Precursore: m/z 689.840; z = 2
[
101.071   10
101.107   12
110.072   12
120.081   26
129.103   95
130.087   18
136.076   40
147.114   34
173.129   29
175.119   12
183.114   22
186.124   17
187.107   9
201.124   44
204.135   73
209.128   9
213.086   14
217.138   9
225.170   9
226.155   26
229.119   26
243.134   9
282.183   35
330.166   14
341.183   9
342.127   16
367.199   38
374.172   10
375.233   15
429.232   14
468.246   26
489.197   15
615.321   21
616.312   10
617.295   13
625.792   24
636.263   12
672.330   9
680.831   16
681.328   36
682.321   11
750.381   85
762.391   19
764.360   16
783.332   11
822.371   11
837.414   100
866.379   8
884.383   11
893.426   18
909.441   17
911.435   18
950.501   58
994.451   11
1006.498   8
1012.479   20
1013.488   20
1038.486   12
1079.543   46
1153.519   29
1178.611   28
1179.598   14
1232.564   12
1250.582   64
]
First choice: KPDEFFFTYGK - almost certain, 99%
Modifications: none; Molecular formula: C68H91N13O18; Calculated mass: 1377.6605 Da; Matched intensity: 55%; Backbone bonds with an ion: 10 of 10; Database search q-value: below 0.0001; Protein match: Nitrate reductase (DEACI_2562, A0A8S0WZB7); Species: Acididesulfobacillus acetoxydans; Order taken from the database: none
Fragment matches: 129.103: y(1)-H2O; 204.135: y(2); 1250.582: y(10); 136.076: imm Y; 367.199: y(3); 681.328: precursor-NH3(2+); 147.114: y(1); 1153.519: y(9); 120.081: imm F; 468.246: y(4); 226.155: b(2); 625.792: y(10)(2+); 615.321: y(5); 1013.488: b(8) iso1; 1012.479: b(8); 762.391: y(6); 911.435: b(7); 893.426: b(7)-H2O; 130.087: y(1)-NH3; 909.441: y(7); 186.124: y(2)-H2O; 680.831: precursor-H2O(2+); 764.360: b(6); 489.197: int. PDEF; 213.086: int. PD; 617.295: b(5); 1038.486: y(8); 101.107: a(1); 1232.564: b(10); 994.451: b(8)-H2O; 783.332: int. PDEFFF; 374.172: b(6)-NH3(2+); 209.128: b(2)-NH3; 187.107: y(2)-NH3; 341.183: b(3)

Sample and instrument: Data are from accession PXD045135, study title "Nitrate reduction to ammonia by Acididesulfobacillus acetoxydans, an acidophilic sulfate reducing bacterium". Sample species: Acididesulfobacillus acetoxydans. Sample details: strain: DSM 29876; material: cells; medium: anoxic basal medium with glycerol and yeast extract; time: mid-exponential phase; treatment: nitrate as electron acceptor (20 mM nitrate). The proteins had been digested by trypsin. Setup: Orbitrap Exploris 480, HCD.